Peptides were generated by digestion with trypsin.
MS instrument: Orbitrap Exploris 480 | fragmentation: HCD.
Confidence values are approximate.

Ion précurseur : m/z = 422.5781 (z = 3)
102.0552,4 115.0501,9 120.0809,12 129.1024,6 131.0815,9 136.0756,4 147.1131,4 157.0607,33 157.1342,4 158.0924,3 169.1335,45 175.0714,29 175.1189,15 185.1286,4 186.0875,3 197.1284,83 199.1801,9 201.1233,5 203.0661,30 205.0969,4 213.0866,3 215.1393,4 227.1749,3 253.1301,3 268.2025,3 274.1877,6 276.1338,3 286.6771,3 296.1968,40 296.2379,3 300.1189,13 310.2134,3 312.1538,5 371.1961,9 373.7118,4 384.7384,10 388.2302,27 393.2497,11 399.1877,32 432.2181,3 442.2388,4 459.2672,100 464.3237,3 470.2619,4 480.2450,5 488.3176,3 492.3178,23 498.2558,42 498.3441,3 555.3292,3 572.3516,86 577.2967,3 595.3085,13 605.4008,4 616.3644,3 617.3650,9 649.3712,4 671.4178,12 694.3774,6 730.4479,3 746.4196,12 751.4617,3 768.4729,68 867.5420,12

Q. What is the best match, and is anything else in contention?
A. SDPVVPVIANVR
Match probability: 0.99

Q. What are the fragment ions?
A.
- 157.1342: internal IA-CO
- 158.0924: y1-NH3+
- 169.1335: internal PV-CO
- 175.0714: a2+
- 175.1189: y1+
- 185.1286: internal IA
- 186.0875: internal AN
- 197.1284: internal PV
- 203.0661: b2+
- 213.0866: internal DP
- 274.1877: y2+
- 286.6771: y5++
- 296.1968: internal PVV
- 300.1189: b3+
- 310.2134: internal PVI
- 312.1538: internal DPV
- 384.7384: y7++
- 388.2302: y3+
- 393.2497: internal PVVP
- 399.1877: b4+
- 442.2388: y4-NH3+
- 459.2672: y4+
- 470.2619: a5+
- 480.2450: b5-H2O+
- 492.3178: internal PVVPV
- 498.2558: b5+
- 555.3292: y5-NH3+
- 572.3516: y5+
- 577.2967: b6-H2O+
- 595.3085: b6+
- 605.4008: internal PVVPVI
- 671.4178: y6+
- 694.3774: b7+
- 768.4729: y7+
- 867.5420: y8+